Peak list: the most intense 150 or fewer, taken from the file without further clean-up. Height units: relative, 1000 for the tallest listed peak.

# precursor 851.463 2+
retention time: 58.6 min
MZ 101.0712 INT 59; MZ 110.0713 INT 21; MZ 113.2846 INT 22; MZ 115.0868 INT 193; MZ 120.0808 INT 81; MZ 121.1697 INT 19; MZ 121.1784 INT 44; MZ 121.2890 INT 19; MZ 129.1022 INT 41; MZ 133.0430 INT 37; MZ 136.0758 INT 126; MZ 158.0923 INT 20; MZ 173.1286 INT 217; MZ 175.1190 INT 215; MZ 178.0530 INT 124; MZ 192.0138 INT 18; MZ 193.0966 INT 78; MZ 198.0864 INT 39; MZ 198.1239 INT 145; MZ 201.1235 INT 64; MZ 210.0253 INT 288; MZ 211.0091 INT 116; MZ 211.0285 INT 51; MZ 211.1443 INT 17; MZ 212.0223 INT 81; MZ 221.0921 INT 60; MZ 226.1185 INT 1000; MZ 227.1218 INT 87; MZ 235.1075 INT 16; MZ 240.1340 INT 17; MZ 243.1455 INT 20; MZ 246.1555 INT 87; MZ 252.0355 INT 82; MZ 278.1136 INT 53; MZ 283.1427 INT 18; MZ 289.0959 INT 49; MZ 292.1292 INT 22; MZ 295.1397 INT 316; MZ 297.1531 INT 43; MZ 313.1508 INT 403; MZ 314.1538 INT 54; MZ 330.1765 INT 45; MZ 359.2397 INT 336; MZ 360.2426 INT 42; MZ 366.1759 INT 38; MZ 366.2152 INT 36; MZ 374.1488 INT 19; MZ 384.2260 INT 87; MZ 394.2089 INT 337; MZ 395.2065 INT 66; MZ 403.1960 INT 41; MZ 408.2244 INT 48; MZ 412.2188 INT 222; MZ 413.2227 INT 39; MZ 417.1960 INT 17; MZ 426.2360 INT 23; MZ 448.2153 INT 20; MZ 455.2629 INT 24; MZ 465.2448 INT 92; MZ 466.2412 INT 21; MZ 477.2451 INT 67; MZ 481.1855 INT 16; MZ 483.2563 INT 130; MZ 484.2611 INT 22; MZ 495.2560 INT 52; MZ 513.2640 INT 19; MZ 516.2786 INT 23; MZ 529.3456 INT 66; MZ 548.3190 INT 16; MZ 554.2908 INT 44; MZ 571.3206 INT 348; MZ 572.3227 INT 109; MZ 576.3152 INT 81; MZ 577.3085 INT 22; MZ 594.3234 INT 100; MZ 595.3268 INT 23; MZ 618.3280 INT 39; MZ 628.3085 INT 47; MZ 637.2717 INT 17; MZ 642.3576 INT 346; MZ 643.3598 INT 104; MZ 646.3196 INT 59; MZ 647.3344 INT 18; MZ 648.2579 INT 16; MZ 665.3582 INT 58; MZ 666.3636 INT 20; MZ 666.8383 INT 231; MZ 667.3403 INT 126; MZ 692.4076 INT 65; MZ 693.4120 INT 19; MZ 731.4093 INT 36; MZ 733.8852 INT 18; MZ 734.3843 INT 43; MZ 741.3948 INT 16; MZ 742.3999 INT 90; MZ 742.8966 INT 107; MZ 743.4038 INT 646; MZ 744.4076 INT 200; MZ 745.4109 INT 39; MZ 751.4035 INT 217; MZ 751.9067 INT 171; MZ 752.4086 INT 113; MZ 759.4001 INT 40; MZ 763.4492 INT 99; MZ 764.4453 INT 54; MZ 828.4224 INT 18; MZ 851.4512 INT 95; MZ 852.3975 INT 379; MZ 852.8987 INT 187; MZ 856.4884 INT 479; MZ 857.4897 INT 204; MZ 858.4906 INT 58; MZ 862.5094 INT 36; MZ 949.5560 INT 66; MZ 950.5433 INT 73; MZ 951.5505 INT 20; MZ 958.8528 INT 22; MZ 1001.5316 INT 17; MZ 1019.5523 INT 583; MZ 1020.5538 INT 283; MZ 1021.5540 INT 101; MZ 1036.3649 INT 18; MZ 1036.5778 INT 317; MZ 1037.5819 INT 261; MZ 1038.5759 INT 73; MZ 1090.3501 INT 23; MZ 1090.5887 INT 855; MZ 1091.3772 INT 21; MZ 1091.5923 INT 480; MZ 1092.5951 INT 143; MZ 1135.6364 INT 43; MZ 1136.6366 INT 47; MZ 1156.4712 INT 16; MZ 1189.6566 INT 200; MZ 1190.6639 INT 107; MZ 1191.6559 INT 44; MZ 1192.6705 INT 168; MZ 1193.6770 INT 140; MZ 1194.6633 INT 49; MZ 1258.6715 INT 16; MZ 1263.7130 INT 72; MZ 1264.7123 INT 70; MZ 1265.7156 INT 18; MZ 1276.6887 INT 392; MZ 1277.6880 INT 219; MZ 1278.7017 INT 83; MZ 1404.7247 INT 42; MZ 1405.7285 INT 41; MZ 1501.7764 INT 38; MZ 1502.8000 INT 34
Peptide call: SLPQSVAYLTAPDLAR, probability 0.99
Modifications: none | Chemical formula: C76H124N20O24 | Bond coverage: 12 of 15 | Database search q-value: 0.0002 | From protein: Acyl-coenzyme A oxidase (ACOX2, A0ABI7YSE2) | Observed mass: 1700.911 Da | Residues whose order the peaks leave open: S1-L2, P3-Q4, P12-D13
Fragment ions: [(175.12, "y1"), (246.16, "y2"), (359.24, "y3"), (571.32, "y5"), (642.36, "y6"), (743.40, "y7"), (856.49, "y8"), (1019.55, "y9"), (1090.59, "y10"), (1189.66, "y11"), (1276.69, "y12"), (751.40, "y14^2+"), (201.12, "b2"), (426.24, "b4"), (513.26, "b5"), (158.09, "y1-NH3"), (554.29, "y5-NH3"), (1001.53, "y9-H2O"), (1258.67, "y12-H2O"), (742.40, "y14-H2O^2+"), (742.90, "y14-NH3^2+"), (408.22, "b4-H2O"), (495.26, "b5-H2O"), (594.32, "b6-H2O"), (665.36, "b7-H2O"), (828.42, "b8-H2O"), (173.13, "a2"), (198.12, "int PQ-CO"), (211.14, "int LP"), (226.12, "int PQ"), (235.11, "int AY"), (295.14, "int PQS-H2O"), (313.15, "int PQS"), (412.22, "int PQSV"), (483.26, "int PQSVA"), (646.32, "int PQSVAY"), (101.07, "imm(Q)"), (136.08, "imm(Y)"), (227.12, "int PQ isotope"), (314.15, "int PQS isotope"), (360.24, "y3 isotope"), (413.22, "int PQSV isotope"), (484.26, "int PQSVA isotope"), (572.32, "y5 isotope"), (595.33, "b6-H2O isotope"), (643.36, "y6 isotope"), (666.36, "b7-H2O isotope"), (744.41, "y7 isotope"), (745.41, "y7 2nd isotope"), (751.91, "y14^2+ isotope"), (752.41, "y14^2+ 2nd isotope"), (857.49, "y8 isotope"), (858.49, "y8 2nd isotope"), (1020.55, "y9 isotope"), (1021.55, "y9 2nd isotope"), (1091.59, "y10 isotope"), (1092.60, "y10 2nd isotope"), (1190.66, "y11 isotope"), (1277.69, "y12 isotope"), (1278.70, "y12 2nd isotope")]

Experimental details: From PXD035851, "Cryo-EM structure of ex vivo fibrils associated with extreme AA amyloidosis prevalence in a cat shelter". The specimen is from Felis catus. Sample details: strain: domestic short hair; material: kidney; health: AA amyloidosis with renal failure; setting: animal shelter. Enzyme used for proteolysis: trypsin. Mass spectrometer: Q Exactive. Fragmentation method: HCD.